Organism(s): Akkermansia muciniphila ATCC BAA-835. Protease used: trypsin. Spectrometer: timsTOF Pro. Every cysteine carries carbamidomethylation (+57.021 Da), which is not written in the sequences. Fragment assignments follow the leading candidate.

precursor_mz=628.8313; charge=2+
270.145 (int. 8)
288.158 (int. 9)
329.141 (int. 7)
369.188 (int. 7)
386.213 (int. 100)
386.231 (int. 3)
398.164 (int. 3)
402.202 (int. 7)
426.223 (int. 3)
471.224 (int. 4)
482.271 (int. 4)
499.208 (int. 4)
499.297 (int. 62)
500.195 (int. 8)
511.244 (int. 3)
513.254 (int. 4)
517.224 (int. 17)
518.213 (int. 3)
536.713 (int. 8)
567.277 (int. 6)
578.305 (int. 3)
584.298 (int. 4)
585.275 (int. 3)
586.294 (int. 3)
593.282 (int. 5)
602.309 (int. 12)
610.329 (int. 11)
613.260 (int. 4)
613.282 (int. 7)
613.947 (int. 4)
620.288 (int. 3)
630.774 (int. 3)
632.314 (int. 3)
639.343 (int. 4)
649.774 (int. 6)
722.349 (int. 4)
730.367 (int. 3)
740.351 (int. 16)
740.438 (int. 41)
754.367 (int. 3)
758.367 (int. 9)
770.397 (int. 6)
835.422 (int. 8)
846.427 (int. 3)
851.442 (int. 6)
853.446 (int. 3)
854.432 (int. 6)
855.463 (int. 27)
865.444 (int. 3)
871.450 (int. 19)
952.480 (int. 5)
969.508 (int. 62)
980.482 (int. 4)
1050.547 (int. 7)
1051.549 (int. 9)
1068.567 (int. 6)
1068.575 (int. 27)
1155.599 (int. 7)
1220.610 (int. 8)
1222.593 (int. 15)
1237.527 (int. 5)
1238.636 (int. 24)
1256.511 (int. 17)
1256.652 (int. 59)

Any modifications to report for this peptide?
Nope.

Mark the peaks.
y3 +PNR	386.213
y4 +L	499.297
y6 +LQ	740.438
y7 +D	855.463
y8 +N	969.508
y9 +V	1068.575
y10 +S	1155.599
y10(2+)	578.305
b3 +TSV	288.158
b4 +N	402.202
b5 +D	517.224
b7 +LQ	758.367
b8 +L	871.450
y3-NH3	369.188
y4-NH3	482.271
y5-NH3	610.329
y8-NH3	952.480
y9-NH3	1051.549
b3-H2O	270.145
b5-H2O	499.208
b5-NH3	500.195
b6-NH3	613.282
b7-H2O	740.351
b8-H2O	853.446
b8-NH3	854.432
a7	730.367
precursor	1256.652

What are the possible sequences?
TSVNDLQLPNR [very strong, 99%]

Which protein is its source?
PpiC-type peptidyl-prolyl cis-trans isomerase (Amuc_0167, B2ULW7), residues 119 to 129.